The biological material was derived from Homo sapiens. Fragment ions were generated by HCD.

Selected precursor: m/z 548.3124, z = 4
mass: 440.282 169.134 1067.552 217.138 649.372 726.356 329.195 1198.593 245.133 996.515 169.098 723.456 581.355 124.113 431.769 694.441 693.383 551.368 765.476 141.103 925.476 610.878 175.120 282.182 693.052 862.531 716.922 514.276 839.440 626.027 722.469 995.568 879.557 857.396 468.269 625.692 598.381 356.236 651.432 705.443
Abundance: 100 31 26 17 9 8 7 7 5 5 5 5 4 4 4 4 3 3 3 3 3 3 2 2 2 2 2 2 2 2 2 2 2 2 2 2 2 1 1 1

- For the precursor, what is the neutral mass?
  It is 2189.220 Da, since (m/z − 1.00728) × 4 gives that value.

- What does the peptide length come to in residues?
  It has 20 residues.

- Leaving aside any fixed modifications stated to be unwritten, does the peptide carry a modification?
  None.

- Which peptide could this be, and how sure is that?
  IMAATNRPDIIDPAILRPGR, probability 99%

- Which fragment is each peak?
  141.103 [int PA-CO] | 169.098 [int PA] | 175.120 [y1] | 217.138 [a2] | 245.133 [b2] | 282.182 [int PAI] | 329.195 [y3] | 356.236 [y6++] | 431.769 [y8-NH3++] | 440.282 [y8++] | 468.269 [y4-NH3] | 551.368 [int PAILR] | 581.355 [y5-NH3] | 598.381 [y5] | 610.878 [y11++] | 625.692 [y17+++] | 626.027 [y17+++ isotope] | 649.372 [y18+++] | 693.052 [y19+++] | 693.383 [y19+++ isotope] | 694.441 [y6-NH3] | 716.922 [y13++] | 765.476 [y7-NH3] | 862.531 [y8-NH3] | 879.557 [y8]

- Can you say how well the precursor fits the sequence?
  The calculated m/z comes out at 548.3098, for an error of +4.7 ppm.

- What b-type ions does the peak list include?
  b2.

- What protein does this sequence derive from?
  Nuclear valosin-containing protein-like (NVL, O15381), residues 720 to 739.

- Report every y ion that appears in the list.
  y1, y3, y5, y6, y8, y11, y13, y17, y18 and y19.